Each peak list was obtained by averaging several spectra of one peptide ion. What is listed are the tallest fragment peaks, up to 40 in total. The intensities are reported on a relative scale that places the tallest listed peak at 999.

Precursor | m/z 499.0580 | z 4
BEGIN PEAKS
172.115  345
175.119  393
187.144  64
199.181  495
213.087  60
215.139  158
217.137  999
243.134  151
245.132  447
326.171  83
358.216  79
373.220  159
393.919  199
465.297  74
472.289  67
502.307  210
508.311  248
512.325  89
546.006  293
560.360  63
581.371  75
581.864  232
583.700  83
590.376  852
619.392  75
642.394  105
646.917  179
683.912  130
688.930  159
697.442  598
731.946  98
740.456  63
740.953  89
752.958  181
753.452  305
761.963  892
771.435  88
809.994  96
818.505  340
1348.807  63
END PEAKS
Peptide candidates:
1. MLIIETLPLLRQQIRR 0.90
Formula: C89H161N27O22S | Calculated mass: 1992.2030 Da | Bonds covered: 7 of 15 | Protein match: Pantothenate synthetase (panC, P31663) | Position in protein: 1-16
Ions assigned: y1+ (175.119) | internal-TL-CO (187.144) | internal-TL (215.139) | a2+ (217.137) | internal-IE (243.134) | b2+ (245.132) | b3+ (358.216) | y9+++ (393.919) | y11+++ (465.297) | y12+++ (508.311) | y13+++ (546.006) | y9-NH3++ (581.864) | y14+++ (583.700) | y9++ (590.376) | y10++ (646.917) | y11-NH3++ (688.930) | y11++ (697.442) | y12-H2O++ (752.958) | y12-NH3++ (753.452) | y12++ (761.963) | y13-NH3++ (809.994) | y13++ (818.505)

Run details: The sample derives from Escherichia coli. Fragmentation method: HCD.